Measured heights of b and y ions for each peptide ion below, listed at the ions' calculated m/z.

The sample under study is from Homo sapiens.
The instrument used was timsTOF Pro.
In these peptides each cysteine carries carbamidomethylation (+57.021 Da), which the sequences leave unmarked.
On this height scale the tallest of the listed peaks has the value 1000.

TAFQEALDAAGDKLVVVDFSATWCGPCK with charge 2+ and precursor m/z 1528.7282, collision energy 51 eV
{404.196, 284} y3, {461.218, 385} y4, {577.262, 1000} b5, {621.248, 431} y5,
{648.299, 293} b6, {807.328, 615} y6, {876.410, 330} b8, {908.375, 92} y7,
{1018.484, 183} b10, {1190.532, 413} b12, {1328.540, 92} y11, {1526.677, 101} y13,
{1530.780, 193} b15

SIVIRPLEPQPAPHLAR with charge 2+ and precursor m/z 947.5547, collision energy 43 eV
{413.276, 591} b4, {569.377, 977} b5, {593.352, 1000} y5, {908.556, 523} b8,
{1133.668, 568} b10, {1301.758, 227} b12

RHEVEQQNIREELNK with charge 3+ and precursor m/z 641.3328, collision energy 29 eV
{261.156, 406} y2, {374.240, 438} y3, {454.223, 750} b7++, {508.280, 573} y8++,
{511.244, 1000} b8++, {522.278, 938} b4, {636.339, 469} y10++, {651.321, 229} b5,
{710.358, 396} b11++, {750.394, 344} y12++, {774.879, 802} b12++, {831.421, 510} b13++,
{888.443, 250} b14++

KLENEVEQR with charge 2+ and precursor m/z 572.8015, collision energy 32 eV
{242.186, 805} b2, {303.178, 558} y2, {371.229, 805} b3, {432.220, 363} y3,
{485.272, 460} b4, {531.289, 274} y4, {614.314, 124} b5, {660.331, 487} y5,
{713.383, 504} b6, {774.374, 1000} y6, {842.425, 274} b7, {903.417, 1000} y7,
{1016.501, 522} y8

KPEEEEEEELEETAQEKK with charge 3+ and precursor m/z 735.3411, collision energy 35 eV
{226.155, 270} b2, {275.208, 370} y2, {352.701, 320} y6++, {355.198, 280} b3,
{404.250, 220} y3, {417.222, 680} y7++, {481.743, 680} y8++, {500.709, 400} b8++,
{532.309, 100} y4, {538.285, 600} y9++, {565.230, 1000} b9++, {602.806, 570} y10++,
{603.346, 460} y5, {613.283, 100} b5, {686.294, 380} b11++, {704.394, 780} y6,
{742.325, 110} b6, {801.339, 280} b13++, {833.436, 340} y7, {871.368, 560} b7,
{925.413, 390} y15++, {962.479, 100} y8, {965.408, 350} b16++, {989.934, 430} y16++,
{1038.461, 680} y17++, {1075.563, 840} y9, {1129.453, 440} b9, {1242.537, 320} b10

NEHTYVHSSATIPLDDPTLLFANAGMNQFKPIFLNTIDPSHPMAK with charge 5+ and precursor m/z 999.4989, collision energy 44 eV
{381.152, 564} b3, {441.199, 820} b7++, {441.711, 359} y8++, {446.243, 269} y4,
{484.715, 897} b8++, {498.253, 526} y9++, {528.231, 128} b9++, {563.749, 756} b10++,
{583.302, 308} y5, {605.798, 603} y11++, {614.273, 577} b11++, {645.263, 282} b5,
{670.334, 500} y6, {670.815, 718} b12++, {744.331, 154} b6, {767.387, 641} y7,
{833.397, 256} b15++, {881.390, 141} b7, {882.414, 436} y8, {890.910, 346} b16++,
{968.422, 128} b8, {989.961, 410} b18++, {1046.503, 923} b19++, {1099.575, 590} y19++,
{1103.045, 526} b20++, {1165.095, 295} y20++, {1193.606, 321} y21++, {1229.125, 282} y22++,
{1286.146, 667} y23++, {1321.665, 705} y24++, {1323.673, 128} y12, {1340.623, 526} b12,
{1395.199, 410} y25++, {1664.846, 1000} y30++

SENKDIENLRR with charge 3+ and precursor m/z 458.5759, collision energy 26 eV
{217.082, 112} b2, {279.677, 134} y4++, {331.220, 56} y2, {344.198, 118} y5++,
{400.741, 349} y6++, {444.304, 178} y3, {458.254, 684} y7++, {522.301, 665} y8++,
{558.347, 101} y4, {574.247, 163} b5, {579.323, 1000} y9++, {600.304, 74} b10++,
{643.844, 264} y10++, {687.331, 74} b6, {687.390, 136} y5, {800.474, 81} y6,
{915.501, 124} y7

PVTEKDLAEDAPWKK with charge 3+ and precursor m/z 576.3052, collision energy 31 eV
{197.128, 184} b2, {275.208, 220} y2, {279.674, 454} y4++, {315.192, 447} y5++,
{335.674, 447} b6++, {392.216, 596} b7++, {427.219, 447} b4, {427.735, 433} b8++,
{461.287, 376} y3, {472.745, 411} y8++, {492.256, 333} b9++, {529.287, 305} y9++,
{549.769, 475} b10++, {555.314, 71} b5, {558.340, 518} y4, {585.288, 447} b11++,
{586.801, 312} y10++, {629.377, 646} y5, {650.848, 426} y11++, {670.341, 553} b6,
{715.370, 333} y12++, {744.404, 610} y6, {765.894, 347} y13++, {783.425, 241} b7,
{815.428, 1000} y14++, {854.462, 284} b8, {873.446, 390} y7, {944.484, 440} y8,
{983.504, 333} b9, {1057.568, 390} y9, {1098.531, 326} b10, {1172.595, 71} y10

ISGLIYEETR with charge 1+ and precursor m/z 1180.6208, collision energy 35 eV
{258.145, 712} b3, {276.167, 1000} y2, {405.209, 150} y3, {697.315, 538} y5,
{980.505, 337} y8

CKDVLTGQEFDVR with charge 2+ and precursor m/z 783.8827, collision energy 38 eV
{274.187, 1000} y2, {289.133, 783} b2, {404.160, 916} b3, {503.228, 783} b4,
{536.283, 699} y4, {616.312, 385} b5, {665.325, 120} y5, {717.360, 301} b6,
{774.381, 578} b7, {793.384, 458} y6, {850.405, 470} y7, {951.453, 566} y8,
{1064.537, 145} y9, {1163.605, 494} y10, {1278.632, 120} y11, {1293.578, 410} b11

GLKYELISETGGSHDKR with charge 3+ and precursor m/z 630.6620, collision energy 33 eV
{278.154, 420} y4++, {299.208, 390} b3, {303.214, 706} y2, {321.670, 277} y5++,
{350.180, 234} y6++, {378.691, 260} y7++, {409.245, 247} b7++, {418.241, 532} y3,
{429.215, 247} y8++, {452.761, 281} b8++, {462.271, 433} b4, {493.736, 234} y9++,
{517.282, 216} b9++, {537.252, 775} y10++, {555.300, 203} y4, {591.314, 645} b5,
{593.794, 524} y11++, {642.332, 125} y5, {650.336, 641} y12++, {699.353, 377} y6,
{704.398, 667} b6, {714.857, 403} y13++, {756.375, 1000} y7, {796.389, 948} y14++,
{817.482, 476} b7, {857.422, 480} y8, {858.434, 203} b16++, {860.437, 351} y15++,
{904.514, 165} b8, {986.465, 403} y9, {1073.497, 195} y10, {1186.581, 108} y11

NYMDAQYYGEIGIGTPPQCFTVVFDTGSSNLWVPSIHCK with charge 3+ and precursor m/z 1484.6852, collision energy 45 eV
{409.154, 216} b3, {741.371, 1000} y6, {840.440, 451} y7, {886.340, 412} b7,
{924.441, 569} y16++, {973.975, 235} y17++, {1074.033, 804} y19++, {1235.467, 196} b10,
{1388.665, 235} y24++, {1518.657, 471} b13, {1552.752, 784} y28++

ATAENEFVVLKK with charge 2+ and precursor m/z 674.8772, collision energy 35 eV
{244.129, 574} b3, {275.208, 733} y2, {373.172, 138} b4, {388.292, 928} y3,
{487.215, 251} b5, {487.360, 426} y4, {586.429, 574} y5, {616.257, 220} b6,
{733.497, 1000} y6, {763.326, 154} b7, {862.394, 118} b8, {862.540, 549} y7,
{961.463, 179} b9, {976.583, 677} y8, {1105.625, 220} y9, {1176.662, 441} y10

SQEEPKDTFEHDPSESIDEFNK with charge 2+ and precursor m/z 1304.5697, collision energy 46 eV
{345.140, 1000} b3, {537.267, 455} y4, {571.236, 649} b5, {652.294, 753} y5,
{915.405, 779} b8, {1068.484, 130} y9, {1165.537, 805} y10, {1417.623, 442} y12